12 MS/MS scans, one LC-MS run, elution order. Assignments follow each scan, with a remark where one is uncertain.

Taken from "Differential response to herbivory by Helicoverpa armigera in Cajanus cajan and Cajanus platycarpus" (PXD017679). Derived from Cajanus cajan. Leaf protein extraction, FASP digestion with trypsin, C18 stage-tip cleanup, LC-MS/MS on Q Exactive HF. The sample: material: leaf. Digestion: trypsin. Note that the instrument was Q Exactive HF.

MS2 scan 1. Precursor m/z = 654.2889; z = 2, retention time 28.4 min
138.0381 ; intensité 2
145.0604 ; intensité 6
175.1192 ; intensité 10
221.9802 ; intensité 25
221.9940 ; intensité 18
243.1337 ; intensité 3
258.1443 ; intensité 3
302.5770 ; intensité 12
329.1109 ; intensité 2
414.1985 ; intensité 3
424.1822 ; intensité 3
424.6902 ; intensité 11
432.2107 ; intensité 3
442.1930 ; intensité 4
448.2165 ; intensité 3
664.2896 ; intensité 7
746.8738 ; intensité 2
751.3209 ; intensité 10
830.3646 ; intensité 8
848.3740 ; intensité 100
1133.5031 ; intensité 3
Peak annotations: 848.3740 [y8+] | 424.6902 [y8++] | 175.1192 [y1+] | 751.3209 [y7+] | 830.3646 [y8-H2O+] | 664.2896 [y6+] | 442.1930 [b5-H2O+] | 448.2165 [y4+] | 1133.5031 [y11+] | 329.1109 [b4-H2O+]
Putative peptide: SSDGIPSSEASDR - 0.99
Elemental formula: C50H82N16O25
Monoisotopic mass: 1306.5637 Da
Mass error: -0.3 ppm
Protein match: Carbonic anhydrase (KK1_039389, A0A151R9U9)
Precursor neutral mass: 1306.563 Da

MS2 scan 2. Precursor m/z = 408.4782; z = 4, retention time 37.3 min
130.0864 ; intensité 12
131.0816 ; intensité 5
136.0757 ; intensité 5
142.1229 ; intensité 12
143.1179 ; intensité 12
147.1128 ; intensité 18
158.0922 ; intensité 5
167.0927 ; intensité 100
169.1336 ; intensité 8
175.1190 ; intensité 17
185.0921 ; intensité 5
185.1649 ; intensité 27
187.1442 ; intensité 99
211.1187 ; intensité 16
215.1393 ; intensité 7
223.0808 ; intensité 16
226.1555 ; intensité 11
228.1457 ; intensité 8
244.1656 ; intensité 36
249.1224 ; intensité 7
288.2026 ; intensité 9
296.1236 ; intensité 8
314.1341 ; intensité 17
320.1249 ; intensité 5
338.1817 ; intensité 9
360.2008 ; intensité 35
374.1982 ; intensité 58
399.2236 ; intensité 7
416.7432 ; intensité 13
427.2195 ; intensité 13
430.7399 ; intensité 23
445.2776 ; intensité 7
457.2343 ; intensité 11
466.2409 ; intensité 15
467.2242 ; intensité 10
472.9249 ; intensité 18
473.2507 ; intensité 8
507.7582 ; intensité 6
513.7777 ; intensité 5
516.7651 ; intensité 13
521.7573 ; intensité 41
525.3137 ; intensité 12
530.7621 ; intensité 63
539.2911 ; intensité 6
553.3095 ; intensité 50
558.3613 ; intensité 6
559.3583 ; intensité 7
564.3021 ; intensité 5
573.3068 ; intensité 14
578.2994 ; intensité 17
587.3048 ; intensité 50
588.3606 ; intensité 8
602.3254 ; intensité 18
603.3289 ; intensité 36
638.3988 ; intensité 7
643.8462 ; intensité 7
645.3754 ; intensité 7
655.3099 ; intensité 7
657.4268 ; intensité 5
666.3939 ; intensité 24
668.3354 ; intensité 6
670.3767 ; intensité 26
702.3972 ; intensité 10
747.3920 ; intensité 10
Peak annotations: 187.1442 [a2+] | 244.1656 [y2+] | 670.3767 [y6+] | 147.1128 [y1+] | 472.9249 [y12+++] | 314.1341 [int. PSE] | 573.3068 [b10++] | 427.2195 [int. PSEL] | 130.0864 [y1-NH3+] | 226.1555 [y2-H2O+] | 296.1236 [int. PSE-H2O] | 638.3988 [b6+] | 215.1393 [b2+] | 564.3021 [b10-H2O++]
Putative peptide: TIARPVEH[+57.0215]PSELPK - 0.35
Precursor neutral mass: 1629.884 Da

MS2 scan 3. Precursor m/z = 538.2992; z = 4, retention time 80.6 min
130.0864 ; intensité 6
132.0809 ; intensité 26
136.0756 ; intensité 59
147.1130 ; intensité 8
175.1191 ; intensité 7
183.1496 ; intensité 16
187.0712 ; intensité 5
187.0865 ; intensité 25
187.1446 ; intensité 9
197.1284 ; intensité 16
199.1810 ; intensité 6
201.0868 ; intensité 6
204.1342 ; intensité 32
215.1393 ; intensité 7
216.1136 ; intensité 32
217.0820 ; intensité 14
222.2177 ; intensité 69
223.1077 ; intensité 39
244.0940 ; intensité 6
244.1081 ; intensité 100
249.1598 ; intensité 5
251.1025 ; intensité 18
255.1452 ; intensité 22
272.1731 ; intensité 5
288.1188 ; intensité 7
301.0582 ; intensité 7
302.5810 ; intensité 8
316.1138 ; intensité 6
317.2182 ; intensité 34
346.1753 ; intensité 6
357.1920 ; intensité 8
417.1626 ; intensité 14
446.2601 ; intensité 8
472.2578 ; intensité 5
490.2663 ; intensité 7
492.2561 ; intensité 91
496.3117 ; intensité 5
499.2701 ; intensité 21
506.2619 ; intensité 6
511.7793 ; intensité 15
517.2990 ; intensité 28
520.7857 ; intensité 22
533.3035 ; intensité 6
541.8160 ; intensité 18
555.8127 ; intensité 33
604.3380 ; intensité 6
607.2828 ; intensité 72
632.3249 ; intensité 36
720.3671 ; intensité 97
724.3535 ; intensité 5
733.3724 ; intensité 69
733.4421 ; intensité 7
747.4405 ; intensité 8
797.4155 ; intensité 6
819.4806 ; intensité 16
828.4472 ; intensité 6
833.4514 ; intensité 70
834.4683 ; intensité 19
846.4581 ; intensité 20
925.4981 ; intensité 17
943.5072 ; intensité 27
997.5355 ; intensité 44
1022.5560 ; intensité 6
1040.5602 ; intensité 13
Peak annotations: no assignments
Putative peptide: not identified
Precursor neutral mass: 2149.168 Da

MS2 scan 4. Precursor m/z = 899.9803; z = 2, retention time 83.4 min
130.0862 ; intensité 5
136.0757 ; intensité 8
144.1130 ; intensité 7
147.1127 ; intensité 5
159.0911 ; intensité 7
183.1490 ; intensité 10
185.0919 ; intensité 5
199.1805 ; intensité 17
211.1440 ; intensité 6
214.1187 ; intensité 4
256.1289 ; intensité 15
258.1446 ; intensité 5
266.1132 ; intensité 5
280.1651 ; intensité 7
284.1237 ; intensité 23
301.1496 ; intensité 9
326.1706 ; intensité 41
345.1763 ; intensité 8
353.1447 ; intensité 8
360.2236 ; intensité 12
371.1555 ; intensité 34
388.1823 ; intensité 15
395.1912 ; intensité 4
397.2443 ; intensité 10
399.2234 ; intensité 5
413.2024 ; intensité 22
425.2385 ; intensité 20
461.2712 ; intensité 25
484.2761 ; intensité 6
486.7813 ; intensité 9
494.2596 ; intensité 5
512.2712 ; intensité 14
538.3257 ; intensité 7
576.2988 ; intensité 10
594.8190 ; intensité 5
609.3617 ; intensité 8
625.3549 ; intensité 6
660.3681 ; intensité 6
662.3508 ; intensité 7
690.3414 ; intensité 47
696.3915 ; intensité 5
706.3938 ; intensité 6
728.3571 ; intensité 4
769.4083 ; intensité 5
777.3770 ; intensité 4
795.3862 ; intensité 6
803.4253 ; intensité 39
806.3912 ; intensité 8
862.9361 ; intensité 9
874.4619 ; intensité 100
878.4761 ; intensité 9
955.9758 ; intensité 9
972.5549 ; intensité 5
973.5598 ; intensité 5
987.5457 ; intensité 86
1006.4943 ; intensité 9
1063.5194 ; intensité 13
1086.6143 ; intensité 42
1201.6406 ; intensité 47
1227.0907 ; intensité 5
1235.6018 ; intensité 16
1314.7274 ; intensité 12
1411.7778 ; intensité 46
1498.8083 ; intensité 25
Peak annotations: 874.4619 [y9+] | 987.5457 [y10+] | 1201.6406 [y12+] | 690.3414 [y7+] | 1411.7778 [y14+] | 1086.6143 [y11+] | 326.1706 [int. PLD] | 803.4253 [y8+] | 371.1555 [b3-NH3+] | 461.2712 [y5+] | 1498.8083 [y15+] | 284.1237 [b2-NH3+] | 413.2024 [int. SPLD] | 425.2385 [int. PLDV] | 388.1823 [b3+] | 1314.7274 [y13+] | 360.2236 [y4+] | 576.2988 [y6+] | 183.1490 [int. PL-CO] | 301.1496 [b2+] | 609.3617 [int. PLDVIA] | 538.3257 [int. PLDVI] | 144.1130 [a1+] | 795.3862 [b7-NH3+] | 211.1440 [int. PL] | 706.3938 [y14++] | 130.0862 [y1-NH3+] | 147.1127 [y1+] | 185.0919 [int. SP] | 399.2234 [int. DVIA] | 214.1187 [int. GGV]
Putative peptide: K[+43.0058]ESPLDVIAINDTGGVK - 0.85
Elemental formula: C77H131N21O28
Monoisotopic mass: 1797.9472 Da
Mass error: -0.7 ppm
Protein match: Glyceraldehyde-3-phosphate dehydrogenase (KK1_044143, A0A151QX09)
Precursor neutral mass: 1797.946 Da

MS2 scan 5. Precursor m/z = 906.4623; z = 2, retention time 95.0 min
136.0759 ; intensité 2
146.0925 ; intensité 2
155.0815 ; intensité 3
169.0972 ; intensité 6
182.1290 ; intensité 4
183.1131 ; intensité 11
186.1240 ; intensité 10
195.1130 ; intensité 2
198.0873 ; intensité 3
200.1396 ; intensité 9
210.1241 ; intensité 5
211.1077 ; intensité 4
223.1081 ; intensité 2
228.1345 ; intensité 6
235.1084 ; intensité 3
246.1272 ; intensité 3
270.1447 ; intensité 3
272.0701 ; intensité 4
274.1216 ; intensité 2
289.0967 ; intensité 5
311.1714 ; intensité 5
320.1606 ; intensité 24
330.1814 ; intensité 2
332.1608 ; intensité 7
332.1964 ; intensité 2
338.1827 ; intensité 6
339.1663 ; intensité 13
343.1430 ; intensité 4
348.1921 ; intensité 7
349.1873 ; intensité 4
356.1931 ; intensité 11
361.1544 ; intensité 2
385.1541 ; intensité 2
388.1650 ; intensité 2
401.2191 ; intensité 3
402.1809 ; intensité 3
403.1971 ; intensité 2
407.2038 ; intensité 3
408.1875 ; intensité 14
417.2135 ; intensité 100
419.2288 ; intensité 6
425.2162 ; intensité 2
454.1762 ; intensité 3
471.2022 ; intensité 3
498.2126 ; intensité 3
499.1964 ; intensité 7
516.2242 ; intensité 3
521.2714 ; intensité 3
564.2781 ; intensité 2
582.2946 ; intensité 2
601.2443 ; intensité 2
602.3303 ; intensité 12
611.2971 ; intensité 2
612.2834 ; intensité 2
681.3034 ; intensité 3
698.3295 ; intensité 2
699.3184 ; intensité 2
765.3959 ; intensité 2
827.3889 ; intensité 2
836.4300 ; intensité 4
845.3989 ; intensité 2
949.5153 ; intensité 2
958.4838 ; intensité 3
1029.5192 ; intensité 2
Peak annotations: 417.2135 [y4+] | 320.1606 [y3+] | 339.1663 [b3-NH3+] | 602.3303 [y5+] | 356.1931 [b3+] | 200.1396 [a2+] | 499.1964 [b4-NH3+] | 348.1921 [int. ISF] | 419.2288 [int. SFIA] | 228.1345 [b2+] | 338.1827 [b3-H2O+] | 210.1241 [b2-H2O+] | 289.0967 [int. QC[+57.0215]] | 836.4300 [y7+] | 349.1873 [int. YK[+57.0215]] | 211.1077 [b2-NH3+] | 343.1430 [int. C[+57.0215]IS-H2O] | 958.4838 [b8-H2O+] | 246.1272 [int. C[+57.0215]I-CO] | 155.0815 [int. PG] | 402.1809 [int. QC[+57.0215]I] | 498.2126 [b4-H2O+] | 235.1084 [int. SF] | 516.2242 [b4+] | 765.3959 [y6+] | 1029.5192 [b9-H2O+] | 698.3295 [b6-H2O+] | 274.1216 [int. C[+57.0215]I] | 136.0759 [Imm-Y] | 195.1130 [int. PP] | 612.2834 [b5-NH3+] | 223.1081 [y2+] | 361.1544 [int. C[+57.0215]IS] | 845.3989 [b7-H2O+] | 330.1814 [int. ISF-H2O] | 332.1964 [int. FIA] | 611.2971 [b5-H2O+] | 949.5153 [y8+] | 699.3184 [b6-NH3+] | 388.1650 [int. VQC[+57.0215]]
Putative peptide: QVQC[+57.0215]ISFIAYK[+57.0215]PPGF - 0.90
Elemental formula: C85H126N20O22S
Monoisotopic mass: 1810.9076 Da
Mass error: +1.3 ppm
Protein match: Ribulose bisphosphate carboxylase small subunit, chloroplastic (RBCS, A0A151SXE5)
Precursor neutral mass: 1810.910 Da

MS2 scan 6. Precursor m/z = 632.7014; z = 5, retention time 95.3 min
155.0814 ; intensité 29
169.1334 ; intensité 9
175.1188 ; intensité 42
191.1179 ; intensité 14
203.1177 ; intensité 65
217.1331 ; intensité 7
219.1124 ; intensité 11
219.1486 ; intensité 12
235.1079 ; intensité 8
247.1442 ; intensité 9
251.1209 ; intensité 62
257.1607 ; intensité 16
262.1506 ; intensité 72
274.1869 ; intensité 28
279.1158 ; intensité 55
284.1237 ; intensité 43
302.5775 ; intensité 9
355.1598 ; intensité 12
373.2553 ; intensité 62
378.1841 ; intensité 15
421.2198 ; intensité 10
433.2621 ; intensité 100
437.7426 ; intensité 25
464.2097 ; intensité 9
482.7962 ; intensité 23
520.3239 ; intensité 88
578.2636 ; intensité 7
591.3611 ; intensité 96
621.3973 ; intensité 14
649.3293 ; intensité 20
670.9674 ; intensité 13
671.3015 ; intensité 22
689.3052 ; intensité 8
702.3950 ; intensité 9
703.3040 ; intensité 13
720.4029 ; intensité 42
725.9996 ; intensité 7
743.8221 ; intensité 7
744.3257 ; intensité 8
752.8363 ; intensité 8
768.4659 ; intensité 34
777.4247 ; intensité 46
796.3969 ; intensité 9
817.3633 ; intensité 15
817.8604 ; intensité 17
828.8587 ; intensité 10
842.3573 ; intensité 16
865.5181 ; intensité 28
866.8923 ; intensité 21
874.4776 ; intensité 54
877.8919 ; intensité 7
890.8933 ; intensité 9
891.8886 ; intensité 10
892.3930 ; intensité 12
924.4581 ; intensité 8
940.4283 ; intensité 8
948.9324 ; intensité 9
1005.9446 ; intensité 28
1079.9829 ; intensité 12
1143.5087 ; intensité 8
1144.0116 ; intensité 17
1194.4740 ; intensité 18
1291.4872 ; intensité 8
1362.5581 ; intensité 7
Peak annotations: 591.3611 [y5+] | 520.3239 [y4+] | 373.2553 [y3+] | 251.1209 [a2+] | 279.1158 [b2+] | 874.4776 [y8+] | 777.4247 [y7+] | 284.1237 [int. PGE] | 720.4029 [y6+] | 175.1188 [y1+] | 155.0814 [int. PG] | 274.1869 [y2+] | 1005.9446 [b18++] | 437.7426 [y8++] | 671.3015 [b18+++ 13C] | 1144.0116 [b20++ 13C] | 257.1607 [y2-NH3+] | 842.3573 [b15++] | 378.1841 [b3+] | 191.1179 [int. FA-CO] | 670.9674 [b18+++] | 892.3930 [b16++ 13C] | 219.1486 [int. VF-CO] | 355.1598 [int. PGEA] | 219.1124 [int. FA] | 891.8886 [b16++] | 702.3950 [y6-H2O+] | 247.1442 [int. VF] | 1143.5087 [b20++]
Putative peptide: FMVFACSDSRVCPSH[+15.9949]VLDFQPGEAFVVR - 0.70 or FMVFACSDSRVCP[+15.9949]SHVLDFQPGEAFVVR - 0.20
The fragments leave the site open.
Protein match: Carbonic anhydrase (KK1_039389, A0A151R9U9)
Precursor neutral mass: 3158.471 Da

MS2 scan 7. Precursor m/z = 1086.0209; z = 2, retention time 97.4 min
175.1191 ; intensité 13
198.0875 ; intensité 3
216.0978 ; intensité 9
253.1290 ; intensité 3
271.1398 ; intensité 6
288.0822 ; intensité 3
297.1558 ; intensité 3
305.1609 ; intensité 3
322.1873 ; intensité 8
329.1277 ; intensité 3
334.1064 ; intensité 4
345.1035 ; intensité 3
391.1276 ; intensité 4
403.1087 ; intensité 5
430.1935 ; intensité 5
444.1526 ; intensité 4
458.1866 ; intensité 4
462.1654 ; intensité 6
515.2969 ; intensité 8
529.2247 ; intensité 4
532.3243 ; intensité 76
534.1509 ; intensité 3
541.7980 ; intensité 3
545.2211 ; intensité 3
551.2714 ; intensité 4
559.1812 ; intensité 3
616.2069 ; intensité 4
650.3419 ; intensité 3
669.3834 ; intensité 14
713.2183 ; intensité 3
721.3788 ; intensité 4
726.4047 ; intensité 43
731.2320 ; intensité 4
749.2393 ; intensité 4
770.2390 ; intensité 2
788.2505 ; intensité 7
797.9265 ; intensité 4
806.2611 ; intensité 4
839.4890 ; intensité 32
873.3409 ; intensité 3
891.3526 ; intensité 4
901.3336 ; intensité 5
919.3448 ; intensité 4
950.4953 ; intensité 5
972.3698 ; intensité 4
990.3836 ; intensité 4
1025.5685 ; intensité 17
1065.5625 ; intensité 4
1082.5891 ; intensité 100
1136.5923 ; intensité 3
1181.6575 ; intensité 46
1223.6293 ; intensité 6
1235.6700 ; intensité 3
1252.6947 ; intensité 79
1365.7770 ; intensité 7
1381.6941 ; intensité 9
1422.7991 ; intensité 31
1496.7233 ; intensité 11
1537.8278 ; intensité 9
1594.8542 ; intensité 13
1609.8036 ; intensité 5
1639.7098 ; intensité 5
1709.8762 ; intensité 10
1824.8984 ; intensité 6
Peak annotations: 1082.5891 [y9+] | 1252.6947 [y11+] | 532.3243 [y4+] | 1181.6575 [y10+] | 726.4047 [y6+] | 839.4890 [y7+] | 1422.7991 [y13+] | 1025.5685 [y8+] | 669.3834 [y5+] | 1594.8542 [y15+] | 175.1191 [y1+] | 1709.8762 [y16+] | 1537.8278 [y14+] | 216.0978 [b3+] | 515.2969 [y4-NH3+] | 322.1873 [y2+] | 1365.7770 [y12+] | 788.2505 [b9-H2O+] | 462.1654 [b5+] | 1824.8984 [y17+] | 403.1087 [int. DN[+0.9840]GD] | 901.3336 [b10-H2O+] | 1639.7098 [b17+] | 797.9265 [y15++] | 919.3448 [b10+] | 731.2320 [b8-H2O+] | 1065.5625 [y9-NH3+] | 334.1064 [int. SMD] | 806.2611 [b9+] | 972.3698 [b11-H2O+] | 891.3526 [a10+] | 749.2393 [b8+] | 616.2069 [b7-H2O+] | 990.3836 [b11+] | 444.1526 [b5-H2O+] | 391.1276 [int. GSMD] | 305.1609 [y2-NH3+] | 288.0822 [int. DN[+0.9840]G] | 1235.6700 [y11-NH3+] | 559.1812 [b6-H2O+] | 198.0875 [b3-H2O+] | 329.1277 [b4-H2O+] | 345.1035 [int. N[+0.9840]GDG]
Putative peptide: AGSMDN[+0.9840]GDGIAVGWLGHPIFR - 0.99
Elemental formula: C96H143N27O29S
Monoisotopic mass: 2170.0266 Da
Mass error: +0.3 ppm
Protein match: Photosystem II CP47 reaction center protein (psbB, A0A1D8DAV3)
Precursor neutral mass: 2170.027 Da

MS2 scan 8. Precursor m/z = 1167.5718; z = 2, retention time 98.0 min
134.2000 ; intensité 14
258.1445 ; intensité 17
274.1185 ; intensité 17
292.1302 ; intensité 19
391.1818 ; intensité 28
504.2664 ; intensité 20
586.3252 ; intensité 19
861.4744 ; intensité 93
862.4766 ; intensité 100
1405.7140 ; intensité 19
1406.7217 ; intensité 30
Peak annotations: 862.4766 [y7+ 13C] | 861.4744 [y7+] | 1406.7217 [y13+ 13C] | 391.1818 [y3+] | 504.2664 [y4+] | 586.3252 [int. PFLID] | 1405.7140 [y13+] | 292.1302 [b3+] | 274.1185 [b3-H2O+] | 258.1445 [y2-H2O+]
Putative peptide: GFSLSSYNAGASTVEPFLIDEK via the M+2 peak - 0.60
Precursor neutral mass: 2333.129 Da (M+2 peak)

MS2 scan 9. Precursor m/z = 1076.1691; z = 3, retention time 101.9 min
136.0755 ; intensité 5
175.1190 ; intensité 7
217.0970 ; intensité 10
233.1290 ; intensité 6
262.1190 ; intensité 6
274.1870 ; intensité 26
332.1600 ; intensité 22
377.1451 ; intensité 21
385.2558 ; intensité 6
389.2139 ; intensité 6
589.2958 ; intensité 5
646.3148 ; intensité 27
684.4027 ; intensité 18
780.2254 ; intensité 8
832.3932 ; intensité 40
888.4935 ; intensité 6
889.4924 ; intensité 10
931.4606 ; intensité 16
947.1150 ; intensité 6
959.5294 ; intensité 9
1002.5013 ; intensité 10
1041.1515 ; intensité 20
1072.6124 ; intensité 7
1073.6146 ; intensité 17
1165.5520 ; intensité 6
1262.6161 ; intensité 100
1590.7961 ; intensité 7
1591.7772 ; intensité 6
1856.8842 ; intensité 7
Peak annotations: 1262.6161 [y11+] | 832.3932 [y7+] | 646.3148 [y6+] | 332.1600 [int. PYA] | 377.1451 [b3+] | 931.4606 [y8+] | 1002.5013 [y9+] | 175.1190 [y1+] | 1856.8842 [y16+] | 1590.7961 [y14+] | 1165.5520 [y10+] | 262.1190 [b2+] | 136.0755 [Imm-Y] | 589.2958 [y5+]
Putative peptide: FNDFGSESSLVWHETNIPYAVWGPESTR via the M+1 peak - 0.90
Elemental formula: C147H205N37O46
Monoisotopic mass: 3224.4839 Da
Protein match: Cleft lip and palate transmembrane protein 1 (KK1_008695, A0A151TQZ7)
Precursor neutral mass: 3225.485 Da (M+1 peak)

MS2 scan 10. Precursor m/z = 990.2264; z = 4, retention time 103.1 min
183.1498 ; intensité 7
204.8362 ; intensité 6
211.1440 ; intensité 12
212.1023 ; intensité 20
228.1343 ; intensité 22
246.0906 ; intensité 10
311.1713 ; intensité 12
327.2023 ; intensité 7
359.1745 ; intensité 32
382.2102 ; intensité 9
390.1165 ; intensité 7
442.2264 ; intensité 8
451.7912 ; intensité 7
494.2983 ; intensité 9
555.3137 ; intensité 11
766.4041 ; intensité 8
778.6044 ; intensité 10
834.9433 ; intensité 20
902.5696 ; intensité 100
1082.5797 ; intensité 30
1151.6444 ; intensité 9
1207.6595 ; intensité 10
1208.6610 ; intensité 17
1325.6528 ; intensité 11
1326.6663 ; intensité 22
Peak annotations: 902.5696 [y8+] | 228.1343 [b2+] | 212.1023 [int. PN] | 211.1440 [int. IP] | 311.1713 [int. PNV] | 555.3137 [b5+] | 494.2983 [y4+] | 382.2102 [int. PNVA] | 766.4041 [b7+] | 442.2264 [b4+] | 183.1498 [int. IP-CO] | 327.2023 [b3+] | 451.7912 [y8++]
Putative peptide: VQVDIPNVAPEENEDDEDGEKNDSESSIPLVVTVFK via the M+1 peak - 0.60
Precursor neutral mass: 3956.876 Da (M+1 peak)

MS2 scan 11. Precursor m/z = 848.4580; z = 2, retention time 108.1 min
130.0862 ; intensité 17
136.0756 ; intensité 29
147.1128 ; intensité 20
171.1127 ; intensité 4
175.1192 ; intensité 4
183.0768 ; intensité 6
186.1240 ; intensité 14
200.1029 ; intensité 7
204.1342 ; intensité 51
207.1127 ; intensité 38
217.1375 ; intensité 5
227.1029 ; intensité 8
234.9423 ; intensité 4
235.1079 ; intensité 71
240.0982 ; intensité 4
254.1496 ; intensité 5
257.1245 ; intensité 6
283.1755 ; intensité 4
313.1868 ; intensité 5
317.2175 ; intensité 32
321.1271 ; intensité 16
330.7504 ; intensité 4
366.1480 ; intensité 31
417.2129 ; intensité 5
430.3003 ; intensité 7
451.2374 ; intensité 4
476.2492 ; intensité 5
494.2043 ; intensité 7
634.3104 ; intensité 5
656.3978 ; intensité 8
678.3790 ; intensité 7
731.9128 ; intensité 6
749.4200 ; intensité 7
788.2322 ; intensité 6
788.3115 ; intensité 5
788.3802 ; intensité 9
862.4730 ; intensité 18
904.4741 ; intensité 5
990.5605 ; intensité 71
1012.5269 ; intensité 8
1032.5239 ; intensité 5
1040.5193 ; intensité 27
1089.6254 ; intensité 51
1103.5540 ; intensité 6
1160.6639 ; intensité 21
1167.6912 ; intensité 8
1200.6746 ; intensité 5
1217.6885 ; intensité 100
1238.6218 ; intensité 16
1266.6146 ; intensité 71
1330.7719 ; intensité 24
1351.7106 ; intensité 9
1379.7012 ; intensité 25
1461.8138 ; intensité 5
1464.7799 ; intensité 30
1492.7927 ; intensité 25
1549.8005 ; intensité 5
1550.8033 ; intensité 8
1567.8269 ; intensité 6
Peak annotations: 1217.6885 [y13+] | 1266.6146 [b13+] | 235.1079 [b2+] | 990.5605 [y10+] | 204.1342 [y2+] | 1089.6254 [y11+] | 207.1127 [a2+] | 317.2175 [y3+] | 366.1480 [b3+] | 1464.7799 [a15+] | 136.0756 [Imm-Y] | 1492.7927 [b15+] | 1379.7012 [b14+] | 1330.7719 [y14+] | 1160.6639 [y12+] | 147.1128 [y1+] | 130.0862 [y1-NH3+] | 1238.6218 [a13+] | 186.1240 [y2-H2O+] | 1351.7106 [a14+] | 1550.8033 [b16+ 13C] | 678.3790 [y6+] | 749.4200 [y7+] | 430.3003 [y4+] | 1461.8138 [y15+] | 1549.8005 [b16+] | 313.1868 [int. GAIA] | 171.1127 [int. LG]
Putative peptide: YAMLGAVGAIAPEILGK with a sodium ion in place of a proton (+21.982 Da); the site is not settled - 0.90
Protein match: Chlorophyll a-b binding protein, chloroplastic (KK1_030194, A0A151RZX1)
Precursor neutral mass: 1694.901 Da

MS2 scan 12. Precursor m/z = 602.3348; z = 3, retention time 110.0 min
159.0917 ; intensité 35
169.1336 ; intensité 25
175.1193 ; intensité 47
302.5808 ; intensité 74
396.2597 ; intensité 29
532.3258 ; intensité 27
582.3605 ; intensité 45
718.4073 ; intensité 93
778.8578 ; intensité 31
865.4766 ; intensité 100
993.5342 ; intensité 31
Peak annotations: 865.4766 [y6+] | 718.4073 [y5+] | 175.1193 [y1+] | 582.3605 [b6+] | 159.0917 [Imm-W] | 993.5342 [y7+] | 396.2597 [int. KPVA] | 532.3258 [y4+]
Putative peptide: SVKPVAPMQFWMLLR via the M+2 peak - 0.90
Elemental formula: C85H135N21O18S2
Monoisotopic mass: 1801.9735 Da
Protein match: Ubiquitin carboxyl-terminal hydrolase (KK1_000262, A0A151SH96)
Precursor neutral mass: 1803.983 Da (M+2 peak)